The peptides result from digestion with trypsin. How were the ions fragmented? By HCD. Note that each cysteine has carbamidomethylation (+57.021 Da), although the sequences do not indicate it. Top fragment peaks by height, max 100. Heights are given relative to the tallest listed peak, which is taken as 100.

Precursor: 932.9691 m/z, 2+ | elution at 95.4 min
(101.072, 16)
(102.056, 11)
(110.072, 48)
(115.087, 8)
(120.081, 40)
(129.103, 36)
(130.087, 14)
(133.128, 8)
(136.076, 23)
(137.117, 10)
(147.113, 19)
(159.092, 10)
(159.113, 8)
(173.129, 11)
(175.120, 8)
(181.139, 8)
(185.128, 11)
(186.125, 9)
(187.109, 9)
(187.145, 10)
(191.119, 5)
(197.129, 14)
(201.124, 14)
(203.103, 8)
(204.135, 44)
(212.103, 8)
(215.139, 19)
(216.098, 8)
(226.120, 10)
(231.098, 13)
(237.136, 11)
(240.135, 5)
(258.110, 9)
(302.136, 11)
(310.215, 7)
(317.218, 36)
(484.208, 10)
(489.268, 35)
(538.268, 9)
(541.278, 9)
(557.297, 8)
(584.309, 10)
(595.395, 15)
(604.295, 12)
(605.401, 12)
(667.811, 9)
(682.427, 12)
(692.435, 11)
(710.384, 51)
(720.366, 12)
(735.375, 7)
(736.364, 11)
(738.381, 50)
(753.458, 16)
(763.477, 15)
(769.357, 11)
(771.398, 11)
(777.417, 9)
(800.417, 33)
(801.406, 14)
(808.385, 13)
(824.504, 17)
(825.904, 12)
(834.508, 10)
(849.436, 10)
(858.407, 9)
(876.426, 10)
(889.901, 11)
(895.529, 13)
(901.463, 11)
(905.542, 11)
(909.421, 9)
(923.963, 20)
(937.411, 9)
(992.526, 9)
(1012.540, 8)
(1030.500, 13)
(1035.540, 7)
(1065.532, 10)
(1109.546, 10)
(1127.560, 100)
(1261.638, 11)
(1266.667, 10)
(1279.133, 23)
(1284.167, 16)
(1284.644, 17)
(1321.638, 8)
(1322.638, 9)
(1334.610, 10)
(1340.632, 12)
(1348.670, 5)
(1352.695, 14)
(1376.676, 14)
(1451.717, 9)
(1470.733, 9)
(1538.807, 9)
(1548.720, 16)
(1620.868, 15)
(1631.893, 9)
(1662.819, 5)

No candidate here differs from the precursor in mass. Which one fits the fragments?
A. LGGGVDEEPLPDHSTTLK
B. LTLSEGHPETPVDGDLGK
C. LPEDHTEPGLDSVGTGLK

B, namely LTLSEGHPETPVDGDLGK.

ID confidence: confident
Ions assigned: {"y1": 147.113, "y2": 204.135, "y3": 317.218, "y5": 489.268, "y6": 604.295, "y8": 800.417, "y9": 901.463, "y10": 1030.500, "y11": 1127.560, "y13": 1321.638, "y15²⁺": 769.357, "y16²⁺": 825.904, "y17²⁺": 876.426, "b2": 215.139, "b7": 738.381, "b10": 1065.532, "b12": 1261.638, "b13": 1376.676, "b15": 1548.720, "y1-H2O": 129.103, "y1-NH3": 130.087, "y2-H2O": 186.125, "y2-NH3": 187.109, "y11-H2O": 1109.546, "b2-H2O": 197.129, "b3-H2O": 310.215, "b7-H2O": 720.366, "a2": 187.145, "a7": 710.384, "a13": 1348.670, "prec-H2O²⁺": 923.963, "LS-CO internal": 173.129, "LS internal": 201.124, "ET-CO internal": 203.103, "ET internal": 231.098, "PVDGD internal": 484.208, "imm E": 102.056, "imm H": 110.072, "y13 iso1": 1322.638}